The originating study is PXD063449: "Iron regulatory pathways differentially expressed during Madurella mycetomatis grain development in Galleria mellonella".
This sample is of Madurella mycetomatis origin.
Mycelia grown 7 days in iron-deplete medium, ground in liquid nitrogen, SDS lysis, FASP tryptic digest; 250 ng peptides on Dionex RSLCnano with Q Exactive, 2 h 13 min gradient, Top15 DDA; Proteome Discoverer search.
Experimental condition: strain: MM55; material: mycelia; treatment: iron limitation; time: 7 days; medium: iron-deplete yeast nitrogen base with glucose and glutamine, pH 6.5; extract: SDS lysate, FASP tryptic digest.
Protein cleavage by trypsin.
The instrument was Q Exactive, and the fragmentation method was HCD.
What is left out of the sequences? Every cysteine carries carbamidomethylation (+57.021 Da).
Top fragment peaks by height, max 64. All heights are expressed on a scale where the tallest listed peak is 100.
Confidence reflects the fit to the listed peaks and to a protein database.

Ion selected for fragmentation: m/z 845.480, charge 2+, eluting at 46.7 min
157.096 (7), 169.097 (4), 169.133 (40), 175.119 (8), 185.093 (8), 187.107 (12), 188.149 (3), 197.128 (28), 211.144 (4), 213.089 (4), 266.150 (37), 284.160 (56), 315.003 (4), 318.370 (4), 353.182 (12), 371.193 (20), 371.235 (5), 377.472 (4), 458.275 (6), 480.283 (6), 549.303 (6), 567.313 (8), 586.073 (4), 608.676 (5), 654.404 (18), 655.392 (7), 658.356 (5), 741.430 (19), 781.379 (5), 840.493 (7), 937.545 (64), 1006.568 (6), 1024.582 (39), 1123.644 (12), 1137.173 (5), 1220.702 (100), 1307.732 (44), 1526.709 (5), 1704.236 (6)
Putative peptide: VSPVSPVSPVSPVSPVR
Estimated confidence: firm, 99%
Modifications: none
Bond coverage: 12 of 16
Organism: Madurella mycetomatis
Observed mass: 1688.945 Da
Termini: one end was not made by the enzyme
Order not fixed by the main ion series: V1-S2, S11-V13, P15-V16
Ion assignments: 175.119: y1 | 371.235: y3 | 458.275: y4 | 741.430: y7 | 840.493: y8 | 937.545: y9 | 1024.582: y10 | 1123.644: y11 | 1220.702: y12 | 1307.732: y13 | 187.107: b2 | 284.160: b3 | 567.313: b6 | 1006.568: y10-H2O | 169.097: b2-H2O | 266.150: b3-H2O | 549.303: b6-H2O | 157.096: internal SP-CO | 169.133: internal PV-CO | 185.093: internal SP | 197.128: internal PV | 371.193: internal SPVS | 480.283: internal PVSPV